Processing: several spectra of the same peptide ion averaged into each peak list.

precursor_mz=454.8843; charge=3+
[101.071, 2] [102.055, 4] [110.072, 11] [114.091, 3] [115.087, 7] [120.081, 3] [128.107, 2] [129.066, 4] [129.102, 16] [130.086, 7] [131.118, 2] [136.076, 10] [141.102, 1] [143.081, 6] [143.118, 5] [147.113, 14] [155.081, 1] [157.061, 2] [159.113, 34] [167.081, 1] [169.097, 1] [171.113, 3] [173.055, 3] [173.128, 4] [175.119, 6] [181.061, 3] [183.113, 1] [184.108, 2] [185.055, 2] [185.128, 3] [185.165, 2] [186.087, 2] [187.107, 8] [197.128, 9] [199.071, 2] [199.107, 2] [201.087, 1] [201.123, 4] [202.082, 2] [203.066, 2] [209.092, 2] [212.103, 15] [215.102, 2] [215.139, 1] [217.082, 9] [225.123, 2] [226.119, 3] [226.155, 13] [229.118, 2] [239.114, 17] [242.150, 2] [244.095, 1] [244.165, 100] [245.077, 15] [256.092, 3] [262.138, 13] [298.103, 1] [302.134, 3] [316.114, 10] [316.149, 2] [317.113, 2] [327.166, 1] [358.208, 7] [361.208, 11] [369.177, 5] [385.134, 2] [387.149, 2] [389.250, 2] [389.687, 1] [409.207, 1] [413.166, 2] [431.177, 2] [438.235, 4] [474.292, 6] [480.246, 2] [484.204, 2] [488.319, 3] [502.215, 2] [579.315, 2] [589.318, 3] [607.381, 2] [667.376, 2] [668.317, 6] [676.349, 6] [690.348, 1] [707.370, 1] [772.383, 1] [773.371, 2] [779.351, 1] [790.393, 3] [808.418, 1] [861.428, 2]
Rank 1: SVDEAANSDIVDK
How sure: almost certain
Modified residues: none
Formula: C55H91N15O25
Theoretical neutral mass: 1361.6311 Da
Matched intensity: 32%
Species: Escherichia coli
Stretches of unproven order: S1-V2
Peak annotations:
- 159.113: a2
- 129.102: y1-18
- 147.113: y1
- 262.138: y2
- 361.208: y3
- 316.114: int. DEA
- 187.107: b2
- 130.086: y1-17
- 474.292: y4
- 676.349: y6
- 102.055: immonium E
- 302.134: b3
- 589.318: y5
- 790.393: y7
- 484.204: b5-18
- 431.177: b4
- 413.166: b4-18
- 316.149: int. SDI
- 502.215: b5
- 317.113: int. NSD
- 773.371: y7-17
- 387.149: int. DEAA
- 861.428: y8
- 772.383: y7-18
- 169.097: b2-18
- 298.103: int. DEA-18

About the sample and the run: Species sampled: Escherichia coli. Peptides were fragmented with HCD.